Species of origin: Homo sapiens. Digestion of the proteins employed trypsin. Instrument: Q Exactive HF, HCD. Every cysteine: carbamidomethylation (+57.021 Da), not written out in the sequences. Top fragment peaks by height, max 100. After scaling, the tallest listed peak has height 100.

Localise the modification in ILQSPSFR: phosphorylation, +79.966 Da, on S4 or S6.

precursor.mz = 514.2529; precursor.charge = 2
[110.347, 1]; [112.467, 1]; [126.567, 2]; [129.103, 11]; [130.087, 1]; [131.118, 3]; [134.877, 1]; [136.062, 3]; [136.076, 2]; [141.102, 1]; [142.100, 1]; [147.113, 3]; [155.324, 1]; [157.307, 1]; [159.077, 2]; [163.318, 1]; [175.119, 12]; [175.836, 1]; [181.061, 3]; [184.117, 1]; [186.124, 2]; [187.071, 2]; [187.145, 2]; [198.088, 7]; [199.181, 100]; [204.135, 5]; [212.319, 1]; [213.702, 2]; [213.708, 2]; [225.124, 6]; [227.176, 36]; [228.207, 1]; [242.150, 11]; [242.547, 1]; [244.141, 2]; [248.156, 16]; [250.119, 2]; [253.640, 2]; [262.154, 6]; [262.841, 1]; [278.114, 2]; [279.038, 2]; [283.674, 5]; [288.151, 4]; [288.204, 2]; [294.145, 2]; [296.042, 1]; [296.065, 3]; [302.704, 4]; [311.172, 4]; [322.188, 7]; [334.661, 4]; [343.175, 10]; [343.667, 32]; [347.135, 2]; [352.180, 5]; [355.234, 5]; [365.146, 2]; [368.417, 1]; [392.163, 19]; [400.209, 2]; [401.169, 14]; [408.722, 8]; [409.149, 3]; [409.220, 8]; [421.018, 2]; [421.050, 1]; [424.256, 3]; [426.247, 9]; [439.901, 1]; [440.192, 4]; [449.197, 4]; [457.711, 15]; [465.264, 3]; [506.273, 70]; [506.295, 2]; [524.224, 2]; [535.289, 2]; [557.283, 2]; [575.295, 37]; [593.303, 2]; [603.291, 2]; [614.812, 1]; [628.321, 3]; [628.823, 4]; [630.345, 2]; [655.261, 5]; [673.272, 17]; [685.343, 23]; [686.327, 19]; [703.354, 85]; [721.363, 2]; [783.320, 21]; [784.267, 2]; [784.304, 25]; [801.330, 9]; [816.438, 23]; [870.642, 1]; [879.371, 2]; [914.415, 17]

The assignment to S4 agrees with y4++ at 253.640, y3 at 409.220 and y4 at 506.273, while the assignment to S6 does not. S4 is the modified position, so the peptide reads ILQS[Phospho]PSFR.

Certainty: 99%
Marked peaks: 175.119 [y1], 322.188 [y2], 409.220 [y3], 506.273 [y4], 253.640 [y4++], 673.272 [y5], 801.330 [y6], 401.169 [y6++], 914.415 [y7], 457.711 [y7++], 227.176 [b2], 355.234 [b3], 575.295 [y5-H3PO4], 655.261 [y5-H2O], 288.151 [y5-H3PO4++], 703.354 [y6-H3PO4], 783.320 [y6-H2O], 784.304 [y6-NH3], 352.180 [y6-H3PO4++], 392.163 [y6-H2O++], 816.438 [y7-H3PO4], 408.722 [y7-H3PO4++], 449.197 [y7-NH3++], 424.256 [b4-H3PO4], 199.181 [a2], 465.264 [precursor-H3PO4++], 242.150 [internal LQ], 296.065 [internal QS[Phospho]], 409.149 [internal LQS[Phospho]]